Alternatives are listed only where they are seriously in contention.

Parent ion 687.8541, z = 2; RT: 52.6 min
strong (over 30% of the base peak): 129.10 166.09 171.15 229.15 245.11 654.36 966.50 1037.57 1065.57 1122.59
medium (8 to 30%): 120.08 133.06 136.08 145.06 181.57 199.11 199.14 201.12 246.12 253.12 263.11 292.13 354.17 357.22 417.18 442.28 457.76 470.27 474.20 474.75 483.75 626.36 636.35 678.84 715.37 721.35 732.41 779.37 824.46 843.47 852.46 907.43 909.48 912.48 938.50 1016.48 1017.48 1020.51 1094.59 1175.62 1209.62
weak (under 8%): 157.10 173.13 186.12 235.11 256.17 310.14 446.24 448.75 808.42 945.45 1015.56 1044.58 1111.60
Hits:
  LREAPSPTGGVGSF - 99%
Chemical formula: C60H95N17O20
Calculated mass: 1373.6939 Da
Share of listed intensity explained: 62%
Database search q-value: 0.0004
Protein's organism: Homo sapiens
Measured neutral mass: 1373.694 Da
Labelled peaks:
166.09: y1
253.12: y2
310.14: y3
721.35: y8
470.27: b4
654.36: b6
852.46: b8
909.48: b9
966.50: b10
483.75: b10²⁺
1065.57: b11
1122.59: b12
1209.62: b13
235.11: y2-H2O
292.13: y3-H2O
636.35: b6-H2O
446.24: b9-H2O²⁺
474.75: b10-H2O²⁺
442.28: a4
626.36: a6
824.46: a8
938.50: a10
1037.57: a11
1094.59: a12
678.84: parent-H2O²⁺
129.10: internal-GV-CO
145.06: internal-GS
157.10: internal-GV
199.11: internal-PT
120.08: Imm-F

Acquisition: In terms of species, the sample is from Homo sapiens. Peptides were generated by digestion with chymotrypsin. Instrument: Orbitrap Eclipse; fragmentation: HCD.